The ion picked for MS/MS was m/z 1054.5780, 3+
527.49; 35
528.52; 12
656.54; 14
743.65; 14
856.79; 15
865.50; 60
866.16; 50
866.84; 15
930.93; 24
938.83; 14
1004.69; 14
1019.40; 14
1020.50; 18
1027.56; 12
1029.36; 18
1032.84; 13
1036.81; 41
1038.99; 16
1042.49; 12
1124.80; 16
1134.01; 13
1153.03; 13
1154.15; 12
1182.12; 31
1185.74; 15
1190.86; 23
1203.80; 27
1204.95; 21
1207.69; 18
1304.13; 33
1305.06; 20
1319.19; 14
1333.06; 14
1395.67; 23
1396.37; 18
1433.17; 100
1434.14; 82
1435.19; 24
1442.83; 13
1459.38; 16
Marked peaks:
b14	1433.17
b14 isotope	1434.14
y17++	865.50
y5	527.49
b13	1304.13
b12	1190.86
b13 isotope	1305.06
y11	1207.69
y17-H2O++	856.79
y7	743.65
y6	656.54
b10	1004.69
y5 isotope	528.52
Best match: QVILGPLGILEGLEPGGIVVDM[Oxidation]TTSEPALAR (fairly confident)
PTMs: oxidation on M22; Elemental formula: C140H237N35O45S; Explained intensity: 46%; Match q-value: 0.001; Observed mass: 3160.712 Da

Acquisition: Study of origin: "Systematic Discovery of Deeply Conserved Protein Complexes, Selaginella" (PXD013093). The specimen is from Selaginella moellendorffii. Sample details: run type: fraction series; material: green tissue; extract: native protein extract, size exclusion chromatography; fraction: SEC fraction 23. Protease: trypsin. Analysis was carried out on Orbitrap Fusion Lumos. Fragment m/z values are accurate only to about 0.5.